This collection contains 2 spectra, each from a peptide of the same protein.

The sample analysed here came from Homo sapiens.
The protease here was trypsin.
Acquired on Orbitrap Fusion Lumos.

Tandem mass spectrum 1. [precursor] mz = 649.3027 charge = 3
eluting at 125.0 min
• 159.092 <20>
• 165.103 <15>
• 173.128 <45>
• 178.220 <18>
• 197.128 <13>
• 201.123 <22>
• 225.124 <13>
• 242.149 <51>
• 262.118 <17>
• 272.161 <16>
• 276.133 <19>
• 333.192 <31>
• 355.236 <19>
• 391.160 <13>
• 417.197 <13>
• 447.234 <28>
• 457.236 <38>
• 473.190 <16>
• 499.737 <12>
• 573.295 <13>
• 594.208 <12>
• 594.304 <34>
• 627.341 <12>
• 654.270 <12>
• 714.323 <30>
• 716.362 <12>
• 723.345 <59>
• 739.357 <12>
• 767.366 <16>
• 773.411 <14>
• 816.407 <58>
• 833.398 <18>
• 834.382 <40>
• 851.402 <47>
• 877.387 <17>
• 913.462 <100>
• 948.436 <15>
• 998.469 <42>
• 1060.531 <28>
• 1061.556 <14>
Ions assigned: 333.192 y2 +WK | 447.234 y3 +N | 594.304 y4 +F | 723.345 y5 +E | 851.402 y6 +Q | 998.469 y7 +F | 499.737 y7^2 | 242.149 b2 +LQ | 355.236 b3 +L | 714.323 b6 +EDD | 877.387 b7 +Y | 948.436 b8 +A | 833.398 y6-H2O | 834.382 y6-NH3 | 417.197 y6-H2O^2 | 225.124 b2-NH3 | 262.118 int FN | 276.133 int FQ | 391.160 int EFN | 473.190 int LEDD | 159.092 immonium W
Putative peptide: LQLEDDYAFQEFNWK
Match probability: 99%

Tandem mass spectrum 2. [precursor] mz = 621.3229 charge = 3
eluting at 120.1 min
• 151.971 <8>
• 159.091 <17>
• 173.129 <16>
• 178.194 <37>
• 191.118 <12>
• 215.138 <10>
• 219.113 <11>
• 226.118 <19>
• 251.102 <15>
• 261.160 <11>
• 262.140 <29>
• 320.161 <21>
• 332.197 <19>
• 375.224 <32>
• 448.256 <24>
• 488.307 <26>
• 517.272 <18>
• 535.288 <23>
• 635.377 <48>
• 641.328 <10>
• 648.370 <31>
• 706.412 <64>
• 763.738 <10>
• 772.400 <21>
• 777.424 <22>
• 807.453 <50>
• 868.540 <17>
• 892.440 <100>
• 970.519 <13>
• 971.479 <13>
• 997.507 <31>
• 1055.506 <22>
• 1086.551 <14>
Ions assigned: 262.140 y2 +DK | 375.224 y3 +I | 488.307 y4 +L | 635.377 y5 +F | 706.412 y6 +A | 807.453 y7 +T | 970.519 y8 +Y | 448.256 b4 | 535.288 b5 +S | 648.370 b6 +L | 777.424 b7 +E | 892.440 b8 +D | 1055.506 b9 +Y | 517.272 b5-H2O | 191.118 int AF-CO | 219.113 int AF | 261.160 int FL | 320.161 int GYV | 332.197 int AFL
Putative peptide: KGYVSLEDYTAFLIDK
Match probability: 99%

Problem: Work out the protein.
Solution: Spectrin alpha chain, erythrocytic 1 (SPTA1, P02549).